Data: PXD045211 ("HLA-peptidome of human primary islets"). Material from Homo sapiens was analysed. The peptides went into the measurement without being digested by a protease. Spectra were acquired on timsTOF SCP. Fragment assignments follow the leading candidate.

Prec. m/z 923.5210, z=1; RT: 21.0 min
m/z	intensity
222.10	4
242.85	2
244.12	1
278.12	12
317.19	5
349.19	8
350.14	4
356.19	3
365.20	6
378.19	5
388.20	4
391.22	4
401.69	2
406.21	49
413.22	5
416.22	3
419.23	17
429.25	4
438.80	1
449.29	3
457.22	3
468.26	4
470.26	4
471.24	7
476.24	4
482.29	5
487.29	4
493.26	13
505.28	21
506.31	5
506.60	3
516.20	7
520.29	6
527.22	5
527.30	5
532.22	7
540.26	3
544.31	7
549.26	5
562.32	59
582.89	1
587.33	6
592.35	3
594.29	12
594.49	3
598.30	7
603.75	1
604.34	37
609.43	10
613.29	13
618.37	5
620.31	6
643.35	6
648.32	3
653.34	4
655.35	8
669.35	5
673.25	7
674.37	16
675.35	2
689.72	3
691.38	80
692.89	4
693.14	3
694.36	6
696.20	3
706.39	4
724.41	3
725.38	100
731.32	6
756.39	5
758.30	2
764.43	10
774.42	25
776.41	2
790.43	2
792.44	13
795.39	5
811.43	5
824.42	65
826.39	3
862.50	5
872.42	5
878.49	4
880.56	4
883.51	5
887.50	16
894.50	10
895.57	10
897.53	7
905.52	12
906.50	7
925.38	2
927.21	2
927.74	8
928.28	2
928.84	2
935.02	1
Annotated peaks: YGG internal = 278.12; YGGK internal = 406.21; b4 = 419.23; b5 = 476.24; y5-18 = 487.29; y5 = 505.28; y6-18 = 544.31; y6 = 562.32; b6-17 = 587.33; b6 = 604.34; b7-17 = 674.37; b7 = 691.38; y7 = 725.38; a8 = 764.43; b8-18 = 774.42; b8 = 792.44; y8 = 824.42; p-18 = 905.52; p-17 = 906.50
Peptide: VVYGGKSTI
Assignment confidence: 99%
Elemental formula: C42H70N10O13
Backbone bonds with an ion: 8 of 8
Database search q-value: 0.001
Protein's organism: Homo sapiens
Observed mass: 922.514 Da
Stretches of unproven order: none